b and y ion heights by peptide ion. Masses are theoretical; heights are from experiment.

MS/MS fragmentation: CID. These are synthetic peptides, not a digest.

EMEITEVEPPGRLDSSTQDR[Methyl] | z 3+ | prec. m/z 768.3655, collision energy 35
1. 261.090 1 <b_2>
2. 390.133 5 <b_3>
3. 503.217 3 <b_4>
4. 533.268 1 <y_4>
5. 546.276 2 <y_9(2+)>
6. 574.786 2 <y_10(2+)>
7. 604.265 3 <b_5>
8. 620.300 2 <y_5>
9. 623.313 6 <y_11(2+)>
10. 671.839 98 <y_12(2+)>
11. 684.827 5 <b_12(2+)>
12. 707.332 5 <y_6>
13. 733.307 7 <b_6>
14. 736.360 40 <y_13(2+)>
15. 741.369 3 <b_13(2+)>
16. 785.895 56 <y_14(2+)>
17. 798.882 2 <b_14(2+)>
18. 822.359 3 <y_7>
19. 832.376 8 <b_7>
20. 842.398 1 <b_15(2+)>
21. 850.416 43 <y_15(2+)>
22. 900.940 100 <y_16(2+)>
23. 935.443 5 <y_8>
24. 936.438 3 <b_17(2+)>
25. 957.482 26 <y_17(2+)>
26. 961.418 16 <b_8>
27. 1000.467 1 <b_18(2+)>
28. 1022.003 23 <y_18(2+)>
29. 1058.471 2 <b_9>

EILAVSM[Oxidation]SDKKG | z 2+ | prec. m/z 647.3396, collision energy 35
1. 204.134 7 <y_2>
2. 243.134 11 <b_2>
3. 332.229 26 <y_3>
4. 356.218 13 <b_3>
5. 384.681 17 <y_7(2+)>
6. 427.255 15 <b_4>
7. 434.216 7 <y_8(2+)>
8. 447.256 6 <y_4>
9. 469.734 15 <y_9(2+)>
10. 526.324 65 <b_5>
11. 534.288 13 <y_5>
12. 545.776 15 <b_10(2+)>
13. 582.818 24 <y_11(2+)>
14. 609.824 100 <b_11(2+)>
15. 613.356 6 <b_6>
16. 681.324 11 <y_6>
17. 760.391 6 <b_7>
18. 768.356 72 <y_7>
19. 847.423 4 <b_8>
20. 867.424 39 <y_8>
21. 938.461 50 <y_9>
22. 962.450 20 <b_9>
23. 1051.545 15 <y_10>
24. 1090.545 13 <b_10>

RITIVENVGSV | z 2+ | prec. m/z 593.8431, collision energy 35
1. 205.118 7 <y_2>
2. 262.140 13 <y_3>
3. 270.192 2 <b_2>
4. 361.208 7 <y_4>
5. 371.240 3 <b_3>
6. 413.743 4 <b_7(2+)>
7. 463.277 28 <b_8(2+)>
8. 475.251 12 <y_5>
9. 484.324 19 <b_4>
10. 491.788 22 <b_9(2+)>
11. 535.304 100 <b_10(2+)>
12. 583.393 22 <b_5>
13. 604.294 14 <y_6>
14. 703.362 12 <y_7>
15. 712.435 20 <b_6>
16. 816.446 3 <y_8>
17. 826.478 22 <b_7>
18. 917.494 3 <y_9>
19. 925.547 63 <b_8>
20. 982.568 25 <b_9>
21. 1069.600 6 <b_10>

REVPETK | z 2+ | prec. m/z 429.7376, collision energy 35
1. 147.113 5 <y_1>
2. 248.160 58 <y_2>
3. 286.151 2 <b_2>
4. 351.687 21 <y_6(2+)>
5. 356.685 3 <b_6(2+)>
6. 385.219 9 <b_3>
7. 474.256 4 <y_4>
8. 482.272 2 <b_4>
9. 573.324 2 <y_5>
10. 611.315 100 <b_5>
11. 712.362 14 <b_6>

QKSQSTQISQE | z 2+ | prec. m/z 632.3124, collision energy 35
1. 257.161 3 <b_2>
2. 276.119 15 <y_2>
3. 330.669 1 <b_6(2+)>
4. 363.151 39 <y_3>
5. 451.241 3 <b_8(2+)>
6. 472.251 13 <b_4>
7. 476.235 33 <y_4>
8. 494.757 12 <b_9(2+)>
9. 558.786 58 <b_10(2+)>
10. 559.283 100 <b_5>
11. 568.283 39 <y_10(2+)>
12. 604.294 31 <y_5>
13. 660.331 4 <b_6>
14. 705.341 16 <y_6>
15. 788.390 15 <b_7>
16. 792.373 18 <y_7>
17. 901.474 45 <b_8>
18. 920.432 6 <y_8>
19. 988.506 30 <b_9>
20. 1007.464 27 <y_9>
21. 1116.564 3 <b_10>
22. 1135.559 6 <y_10>